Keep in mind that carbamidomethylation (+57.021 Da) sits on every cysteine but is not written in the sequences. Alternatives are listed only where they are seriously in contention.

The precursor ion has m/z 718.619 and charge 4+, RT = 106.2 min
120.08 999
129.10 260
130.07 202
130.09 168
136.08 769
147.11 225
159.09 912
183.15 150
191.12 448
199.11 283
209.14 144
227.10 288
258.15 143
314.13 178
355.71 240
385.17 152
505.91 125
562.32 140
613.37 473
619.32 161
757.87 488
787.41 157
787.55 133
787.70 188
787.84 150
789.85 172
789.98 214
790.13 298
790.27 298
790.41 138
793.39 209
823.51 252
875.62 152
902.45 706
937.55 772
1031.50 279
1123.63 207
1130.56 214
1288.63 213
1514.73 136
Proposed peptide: TERLLPINWYAPESAVEPWHFSTK
Confidence in the match: 0.99
Mods: none
Molecular formula: C135H195N33O37
Calculated monoisotopic mass: 2870.4392 Da
Bonds covered: 13 of 23
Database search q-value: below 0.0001
Source protein: non-specific protein-tyrosine kinase (LOC113495033, A0A7E5VM51)
Position in protein: 1008-1031
Species: Trichoplusia ni
Observed mass: 2870.447 Da
Order not shown by the fragments: T1-L5, P12-E13, S14-A15, P18-W19, H20-T23
Interpreted peaks: F immonium = 120.08, y1-H2O = 129.10, y1-NH3 = 130.09, Y immonium = 136.08, y1 = 147.11, int. PE-CO = 199.11, int. PE = 227.10, int. SAV = 258.15, int. PES = 314.13, b6^2 = 355.71, int. APES = 385.17, b9^2 = 562.32, b5 = 613.37, y5 = 619.32, y13^2 = 757.87, y14^2 = 793.39, b7 = 823.51, y7 = 902.45, b8 = 937.55, y8 = 1031.50, b9 = 1123.63, y9 = 1130.56, y11 = 1288.63, y13 = 1514.73

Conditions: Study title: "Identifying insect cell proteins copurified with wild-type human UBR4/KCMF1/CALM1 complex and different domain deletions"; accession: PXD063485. Sample origin: Trichoplusia ni. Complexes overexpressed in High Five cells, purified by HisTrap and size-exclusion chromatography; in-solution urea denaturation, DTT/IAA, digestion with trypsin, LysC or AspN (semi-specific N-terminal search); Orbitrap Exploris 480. Experimental condition: strain: High Five cells; material: purified recombinant human UBR4/KCMF1/CALM1 complex with copurified insect proteins; extract: HisTrap affinity and size-exclusion purification. Proteins were proteolysed with trypsin. The fragmentation method was HCD, and the measurements were made on Orbitrap Exploris 480.